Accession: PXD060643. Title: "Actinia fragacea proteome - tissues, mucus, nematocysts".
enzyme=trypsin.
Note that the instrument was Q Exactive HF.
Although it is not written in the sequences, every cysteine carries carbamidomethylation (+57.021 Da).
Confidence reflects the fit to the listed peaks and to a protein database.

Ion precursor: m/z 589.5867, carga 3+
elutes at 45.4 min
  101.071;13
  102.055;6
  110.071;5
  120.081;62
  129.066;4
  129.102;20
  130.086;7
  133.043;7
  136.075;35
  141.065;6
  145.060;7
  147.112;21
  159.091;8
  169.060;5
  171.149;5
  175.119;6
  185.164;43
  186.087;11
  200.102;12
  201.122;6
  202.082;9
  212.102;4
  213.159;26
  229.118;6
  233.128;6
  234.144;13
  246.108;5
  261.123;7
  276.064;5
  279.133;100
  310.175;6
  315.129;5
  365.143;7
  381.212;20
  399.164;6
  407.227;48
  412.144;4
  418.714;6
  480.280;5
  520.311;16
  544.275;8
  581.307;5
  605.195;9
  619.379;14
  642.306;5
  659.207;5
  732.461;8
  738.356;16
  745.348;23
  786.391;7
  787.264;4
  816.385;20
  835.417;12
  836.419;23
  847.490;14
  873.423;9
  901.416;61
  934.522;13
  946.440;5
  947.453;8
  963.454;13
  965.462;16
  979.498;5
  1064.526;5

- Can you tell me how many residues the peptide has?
  Residue count: 16.

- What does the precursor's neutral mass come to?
  1765.738 Da, found by subtracting 1.00728 from the m/z and multiplying the difference by 3.

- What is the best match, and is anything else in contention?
  ANSGCDAQFASNYFSK
Confidence: 0.99

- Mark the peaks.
  Imm-F at 120.081, Imm-Y at 136.075, y(6) at 745.348, y(1) at 147.112, y(7) at 816.385, y(3) at 381.212, y(1)-H2O at 129.102, y(2) at 234.144, Imm-Q at 101.071, y(8) at 963.454, b(2) at 186.087, b(6) at 605.195, y(4) at 544.275, y(1)-NH3 at 130.086, int(SNY) at 365.143, Imm-C(cam) at 133.043, b(2)-NH3 at 169.060, int(DAQ) at 315.129, b(7)-NH3 at 659.207, b(8)-NH3 at 787.264
Further peaks fit a co-eluting peptide: SGTSDIVLPYK (2+, m/z 590.32): b(2) at 145.060, b(3) at 246.108, y(2) at 310.175, y(3) at 407.227, y(4) at 520.311, y(5) at 619.379, y(6) at 732.461, y(7) at 847.490, y(8) at 934.522